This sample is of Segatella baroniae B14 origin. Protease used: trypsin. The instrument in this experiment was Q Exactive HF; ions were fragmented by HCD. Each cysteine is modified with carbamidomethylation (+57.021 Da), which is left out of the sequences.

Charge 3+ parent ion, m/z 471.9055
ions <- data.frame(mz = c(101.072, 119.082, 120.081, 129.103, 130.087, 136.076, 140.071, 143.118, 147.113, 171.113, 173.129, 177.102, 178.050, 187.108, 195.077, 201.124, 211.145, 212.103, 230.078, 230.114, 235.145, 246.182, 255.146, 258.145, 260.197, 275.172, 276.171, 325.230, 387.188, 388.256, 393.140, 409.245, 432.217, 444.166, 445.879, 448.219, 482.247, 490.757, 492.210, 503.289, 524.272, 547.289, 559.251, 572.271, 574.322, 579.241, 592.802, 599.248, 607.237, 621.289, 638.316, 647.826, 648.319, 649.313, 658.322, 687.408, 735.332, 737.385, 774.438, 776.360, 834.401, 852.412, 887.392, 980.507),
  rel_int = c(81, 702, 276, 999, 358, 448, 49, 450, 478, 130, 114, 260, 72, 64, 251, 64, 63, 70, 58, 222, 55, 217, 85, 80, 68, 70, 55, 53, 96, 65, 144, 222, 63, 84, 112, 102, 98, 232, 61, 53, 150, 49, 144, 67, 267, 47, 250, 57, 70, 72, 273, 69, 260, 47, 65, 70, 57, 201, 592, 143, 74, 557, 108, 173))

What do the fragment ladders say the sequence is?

A neutral mass of 1412.695 Da follows from the precursor at m/z 471.9055 with charge 3+.

The y ladder begins at 19.018 (water plus a proton) and is read from the C-terminus:
y1 147.113: +128.095 = K
y2 246.182: +99.069 = V
y3 409.245: +163.063 = Y
y4 524.272: +115.027 = D
y5 638.316: +114.044 = N
y6 737.385: +99.069 = V
y7 852.412: +115.027 = D
y8 980.507: +128.095 = K
Interval from the last y ion to the full peptide (MH+): 433.19 = a stretch that the mass alone does not identify

Reading, N- to C-terminus: [433.19 Da]KDVNDYVK (unresolved stretches are given as masses).

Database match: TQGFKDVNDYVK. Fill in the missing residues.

433.19: TQGF, 433.196 by calculation
The peptide's calculated mass is 1412.694 Da.

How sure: very strong, 99%
Ions assigned:
ion	m/z
y1-H2O	129.103
y7	852.412
y1	147.113
Imm-Y	136.076
y1-NH3	130.087
Imm-F	120.081
y5	638.316
y11-NH3++	648.319
y10++	592.802
y8++	490.757
b2	230.114
y3	409.245
y2	246.182
y6	737.385
y8	980.507
y4	524.272
NDY internal	393.140
GFKD internal	448.219
y8-NH3++	482.247
Imm-Q	101.072
y7-H2O	834.401
y5-NH3	621.289
b2-H2O	212.103
y11-H2O++	647.826
VNDY internal	492.210
ND internal	230.078
FK internal	276.171
Probably co-isolated: AVSIADIQK (2+), giving b2 171.113, b3 258.145, y2 275.172, y3 388.256, y5 574.322, y6 687.408, y7 774.438